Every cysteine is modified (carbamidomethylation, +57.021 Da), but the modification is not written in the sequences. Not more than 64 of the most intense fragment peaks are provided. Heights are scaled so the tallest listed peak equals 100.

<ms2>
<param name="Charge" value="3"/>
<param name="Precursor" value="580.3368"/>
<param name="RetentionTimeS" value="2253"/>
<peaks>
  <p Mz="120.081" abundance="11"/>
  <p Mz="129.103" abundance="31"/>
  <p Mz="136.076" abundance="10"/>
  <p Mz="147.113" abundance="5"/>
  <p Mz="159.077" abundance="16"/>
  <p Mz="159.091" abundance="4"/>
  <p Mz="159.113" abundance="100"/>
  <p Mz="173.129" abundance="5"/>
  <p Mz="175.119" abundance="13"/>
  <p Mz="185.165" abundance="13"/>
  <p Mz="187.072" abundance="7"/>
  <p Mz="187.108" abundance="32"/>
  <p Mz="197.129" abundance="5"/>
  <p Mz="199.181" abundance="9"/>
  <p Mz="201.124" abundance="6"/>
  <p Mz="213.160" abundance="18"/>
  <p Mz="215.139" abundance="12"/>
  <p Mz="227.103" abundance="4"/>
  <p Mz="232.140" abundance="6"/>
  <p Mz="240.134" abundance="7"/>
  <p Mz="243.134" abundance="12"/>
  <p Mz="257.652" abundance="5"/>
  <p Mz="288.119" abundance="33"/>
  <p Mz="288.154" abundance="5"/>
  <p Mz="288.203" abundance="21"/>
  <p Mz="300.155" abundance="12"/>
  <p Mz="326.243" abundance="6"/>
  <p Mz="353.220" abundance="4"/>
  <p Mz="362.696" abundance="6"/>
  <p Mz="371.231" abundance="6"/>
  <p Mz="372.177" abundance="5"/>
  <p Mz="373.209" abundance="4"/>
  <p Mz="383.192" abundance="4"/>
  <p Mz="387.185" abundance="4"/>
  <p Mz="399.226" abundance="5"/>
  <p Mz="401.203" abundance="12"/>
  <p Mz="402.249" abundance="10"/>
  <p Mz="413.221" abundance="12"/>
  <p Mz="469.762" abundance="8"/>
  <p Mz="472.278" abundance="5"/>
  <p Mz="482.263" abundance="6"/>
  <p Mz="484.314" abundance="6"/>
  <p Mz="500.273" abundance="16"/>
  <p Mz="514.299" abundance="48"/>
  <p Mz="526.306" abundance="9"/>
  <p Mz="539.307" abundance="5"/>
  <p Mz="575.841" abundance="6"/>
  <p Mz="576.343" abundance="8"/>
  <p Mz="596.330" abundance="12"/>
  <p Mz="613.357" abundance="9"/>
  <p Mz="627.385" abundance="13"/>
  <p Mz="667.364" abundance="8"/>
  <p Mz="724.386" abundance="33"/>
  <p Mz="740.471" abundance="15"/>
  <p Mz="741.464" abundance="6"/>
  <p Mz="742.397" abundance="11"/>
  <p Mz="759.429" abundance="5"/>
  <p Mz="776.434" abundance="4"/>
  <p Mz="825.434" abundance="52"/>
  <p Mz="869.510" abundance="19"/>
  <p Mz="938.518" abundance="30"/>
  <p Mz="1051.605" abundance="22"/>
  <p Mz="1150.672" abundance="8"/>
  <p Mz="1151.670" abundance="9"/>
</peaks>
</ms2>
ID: KEIEELKELLPEIR (prob. 99%)
Formula: C78H135N19O25
Calculated mass: 1737.9877 Da
Precursor error: +0.5 ppm
Matched intensity: 29%
Backbone bonds with an ion: 9 of 13
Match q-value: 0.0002
Source protein: Nuclear autoantigenic sperm protein (NASP, P49321)
Protein's organism: Homo sapiens
Residues whose order the peaks leave open: K1-I3, E5-L6, P11-E12
Peak annotations: 175.119 = y1 | 288.203 = y2 | 514.299 = y4 | 257.652 = y4^2 | 627.385 = y5 | 740.471 = y6 | 869.510 = y7 | 371.231 = b3 | 500.273 = b4 | 742.397 = b6 | 613.357 = b10^2 | 240.134 = b2-18 | 353.220 = b3-18 | 482.263 = b4-18 | 724.386 = b6-18 | 362.696 = b6-18^2 | 472.278 = a4 | 372.177 = internal EIE | 484.314 = internal LKEL

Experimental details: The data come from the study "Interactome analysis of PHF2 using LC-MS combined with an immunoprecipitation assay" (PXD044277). The sample under study is from Homo sapiens. Protein cleavage by trypsin. How were the spectra acquired? On Q Exactive, using HCD.